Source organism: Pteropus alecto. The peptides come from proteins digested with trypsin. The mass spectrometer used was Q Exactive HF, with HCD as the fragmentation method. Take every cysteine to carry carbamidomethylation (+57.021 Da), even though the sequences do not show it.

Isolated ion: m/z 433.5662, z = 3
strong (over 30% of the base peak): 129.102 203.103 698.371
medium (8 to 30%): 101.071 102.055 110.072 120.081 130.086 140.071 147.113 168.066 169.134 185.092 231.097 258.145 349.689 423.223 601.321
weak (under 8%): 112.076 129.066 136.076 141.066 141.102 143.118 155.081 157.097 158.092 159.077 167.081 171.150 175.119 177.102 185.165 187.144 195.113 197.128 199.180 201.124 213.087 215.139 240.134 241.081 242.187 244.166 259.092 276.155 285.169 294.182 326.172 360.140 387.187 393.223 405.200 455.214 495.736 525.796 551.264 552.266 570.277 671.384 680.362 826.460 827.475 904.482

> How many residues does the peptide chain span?
11 residues long.

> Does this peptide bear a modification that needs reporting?
Modifications to report: none.

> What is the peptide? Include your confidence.
TEELKPPVEEK
Estimated confidence: 99%

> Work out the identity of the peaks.
y1-H2O 129.102, b6 698.371, y3++ 203.103, b2 231.097, y1 147.113, imm. E 102.055, b5 601.321, y1-NH3 130.086, b6++ 349.689, y2-H2O 258.145, internal-PPVE 423.223, y2 276.155, y3-H2O 387.187, b2-H2O 213.087, internal-PVE 326.172, internal-PPV 294.182, y3 405.200, b6-H2O 680.362, b3 360.140, y9-H2O++ 525.796, internal-PPVEE 552.266, y7 826.460, b4-H2O 455.214

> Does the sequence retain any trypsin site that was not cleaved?
There are none.

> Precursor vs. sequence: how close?
Error in ppm: +0.2 (calculated m/z 433.5661).

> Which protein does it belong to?
Ras GTPase-activating protein-binding protein 2 (PAL_GLEAN10012299, L5KZ81), residues 206 to 216.